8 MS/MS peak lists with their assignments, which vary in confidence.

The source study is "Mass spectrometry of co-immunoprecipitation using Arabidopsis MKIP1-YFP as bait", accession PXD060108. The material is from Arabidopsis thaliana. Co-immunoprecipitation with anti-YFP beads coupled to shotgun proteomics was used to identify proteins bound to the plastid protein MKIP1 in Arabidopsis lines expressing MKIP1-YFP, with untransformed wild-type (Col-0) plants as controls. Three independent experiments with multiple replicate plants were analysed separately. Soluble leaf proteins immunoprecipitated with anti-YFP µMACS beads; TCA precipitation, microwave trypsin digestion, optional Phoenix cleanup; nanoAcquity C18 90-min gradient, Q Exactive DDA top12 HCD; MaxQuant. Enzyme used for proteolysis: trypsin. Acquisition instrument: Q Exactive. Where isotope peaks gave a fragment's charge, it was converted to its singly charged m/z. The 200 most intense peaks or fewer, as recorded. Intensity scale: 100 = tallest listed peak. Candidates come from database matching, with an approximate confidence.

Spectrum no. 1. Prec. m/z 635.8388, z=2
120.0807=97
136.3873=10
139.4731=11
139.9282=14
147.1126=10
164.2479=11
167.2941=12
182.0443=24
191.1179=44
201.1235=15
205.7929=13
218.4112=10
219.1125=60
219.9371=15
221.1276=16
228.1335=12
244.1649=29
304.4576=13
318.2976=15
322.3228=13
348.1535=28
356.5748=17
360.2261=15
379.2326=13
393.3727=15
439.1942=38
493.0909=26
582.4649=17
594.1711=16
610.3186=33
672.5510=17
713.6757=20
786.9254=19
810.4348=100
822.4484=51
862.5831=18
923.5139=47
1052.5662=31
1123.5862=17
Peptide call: FAELSLFTTNK
Posterior probability: 99%
Order not fixed by the main ion series: S5-L6, F7-N10
Fragment matches:
- 120.0807: immonium F
- 147.1126: y1
- 191.1179: a2
- 201.1235: LS internal
- 219.1125: b2
- 348.1535: b3
- 610.3186: y5
- 810.4348: y7
- 923.5139: y8
- 1052.5662: y9
- 1123.5862: y10

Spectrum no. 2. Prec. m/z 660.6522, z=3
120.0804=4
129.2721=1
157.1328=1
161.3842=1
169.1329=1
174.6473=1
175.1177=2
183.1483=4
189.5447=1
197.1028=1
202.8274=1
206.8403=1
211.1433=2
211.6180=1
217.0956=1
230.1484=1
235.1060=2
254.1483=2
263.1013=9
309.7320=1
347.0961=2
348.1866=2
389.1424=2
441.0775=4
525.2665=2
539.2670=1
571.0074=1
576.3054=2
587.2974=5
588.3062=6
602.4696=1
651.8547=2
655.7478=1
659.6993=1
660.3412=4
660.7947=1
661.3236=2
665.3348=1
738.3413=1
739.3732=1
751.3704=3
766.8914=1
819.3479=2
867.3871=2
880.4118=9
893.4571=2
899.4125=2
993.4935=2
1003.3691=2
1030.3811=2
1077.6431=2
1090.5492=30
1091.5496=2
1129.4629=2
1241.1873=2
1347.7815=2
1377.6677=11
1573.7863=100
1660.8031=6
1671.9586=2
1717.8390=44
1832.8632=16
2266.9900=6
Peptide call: FDGSPVSDRLENSSGASVR
Posterior probability: 90%
Order not fixed by the main ion series: P5-V6, S7-D8, R9-S13, S14-V18
Fragment matches:
- 120.0804: immonium F
- 175.1177: y1
- 235.1060: a2
- 263.1013: b2
- 389.1424: b4-H2O
- 576.3054: y6
- 588.3062: y11^2+
- 1377.6677: y13
- 1573.7863: y15
- 1660.8031: y16
- 1717.8390: y17
- 1832.8632: y18

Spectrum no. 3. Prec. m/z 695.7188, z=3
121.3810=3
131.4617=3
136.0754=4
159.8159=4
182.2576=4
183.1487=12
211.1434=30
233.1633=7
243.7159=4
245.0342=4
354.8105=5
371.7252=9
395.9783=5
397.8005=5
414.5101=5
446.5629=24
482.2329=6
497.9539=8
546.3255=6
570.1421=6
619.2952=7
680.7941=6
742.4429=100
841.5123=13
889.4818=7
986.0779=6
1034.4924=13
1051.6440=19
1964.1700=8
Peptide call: FIMNTVADAAPIVPVSAQLK
Posterior probability: 60%
Fragment matches:
- 183.1487: PI-CO internal
- 211.1434: PI internal
- 233.1633: a2
- 371.7252: y7^2+
- 546.3255: y5
- 742.4429: y7
- 841.5123: y8
- 1034.4924: b10
- 1051.6440: y10

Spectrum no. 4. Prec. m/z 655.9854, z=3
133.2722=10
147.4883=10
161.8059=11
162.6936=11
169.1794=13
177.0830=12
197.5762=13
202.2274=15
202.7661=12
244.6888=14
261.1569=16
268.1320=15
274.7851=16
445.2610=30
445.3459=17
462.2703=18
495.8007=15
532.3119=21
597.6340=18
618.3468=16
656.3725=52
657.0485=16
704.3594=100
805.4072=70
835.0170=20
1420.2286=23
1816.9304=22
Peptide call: ETFGDDNVGLLTGDSAINK
Posterior probability: 60%
Fragment matches:
- 261.1569: y2
- 532.3119: y5
- 704.3594: y7
- 805.4072: y8

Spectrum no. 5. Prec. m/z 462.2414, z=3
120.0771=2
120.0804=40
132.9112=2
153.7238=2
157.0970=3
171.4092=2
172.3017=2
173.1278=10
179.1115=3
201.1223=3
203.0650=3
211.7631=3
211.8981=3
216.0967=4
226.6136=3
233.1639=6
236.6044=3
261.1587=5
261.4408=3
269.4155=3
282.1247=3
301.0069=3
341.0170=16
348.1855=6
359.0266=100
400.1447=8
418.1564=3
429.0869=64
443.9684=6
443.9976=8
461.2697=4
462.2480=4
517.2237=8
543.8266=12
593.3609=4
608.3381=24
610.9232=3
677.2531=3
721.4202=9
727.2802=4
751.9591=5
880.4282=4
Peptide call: SDSQVFLFLNSK
Posterior probability: 99%
Order not fixed by the main ion series: S1-D2, S3-Q4, F8-L9, N10-K12
Fragment matches:
- 120.0804: immonium F
- 203.0650: b2
- 348.1855: y3
- 400.1447: b4-H2O
- 418.1564: b4
- 517.2237: b5
- 608.3381: y5
- 721.4202: y6

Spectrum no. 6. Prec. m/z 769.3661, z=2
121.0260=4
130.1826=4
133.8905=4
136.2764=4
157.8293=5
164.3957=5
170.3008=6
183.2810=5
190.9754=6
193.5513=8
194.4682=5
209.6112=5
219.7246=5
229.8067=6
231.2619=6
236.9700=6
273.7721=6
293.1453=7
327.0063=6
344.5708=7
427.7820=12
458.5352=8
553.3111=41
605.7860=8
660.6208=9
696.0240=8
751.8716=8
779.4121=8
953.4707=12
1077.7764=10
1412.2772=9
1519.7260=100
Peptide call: QVNQDSSPEPPPSR
Posterior probability: 60%
Fragment matches:
- 553.3111: y5
- 779.4121: y7
- 953.4707: y9

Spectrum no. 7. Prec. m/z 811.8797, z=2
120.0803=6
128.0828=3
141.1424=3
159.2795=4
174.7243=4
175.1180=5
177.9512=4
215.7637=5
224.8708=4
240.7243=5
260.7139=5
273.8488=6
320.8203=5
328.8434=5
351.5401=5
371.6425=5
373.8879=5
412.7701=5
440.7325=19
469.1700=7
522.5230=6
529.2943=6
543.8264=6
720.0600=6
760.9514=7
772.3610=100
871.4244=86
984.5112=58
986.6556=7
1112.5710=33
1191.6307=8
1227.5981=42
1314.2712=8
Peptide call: FTM(+15.99)DQLVSEFAYR
Posterior probability: 99%
Order not fixed by the main ion series: F1-M3, S8-Y12
Fragment matches:
- 120.0803: immonium F
- 175.1180: y1
- 772.3610: y6
- 871.4244: y7
- 984.5112: y8
- 1112.5710: y9
- 1227.5981: y10

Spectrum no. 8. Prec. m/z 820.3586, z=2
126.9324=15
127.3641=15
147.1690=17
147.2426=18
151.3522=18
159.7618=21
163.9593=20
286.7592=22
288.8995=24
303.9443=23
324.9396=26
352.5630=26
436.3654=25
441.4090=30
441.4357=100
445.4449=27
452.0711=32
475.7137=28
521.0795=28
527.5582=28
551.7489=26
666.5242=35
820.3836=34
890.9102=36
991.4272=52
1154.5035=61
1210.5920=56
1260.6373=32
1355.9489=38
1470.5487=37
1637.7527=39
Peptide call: NELEYNDLDEETR
Posterior probability: 60%
Fragment matches:
- 991.4272: b8
- 1154.5035: y9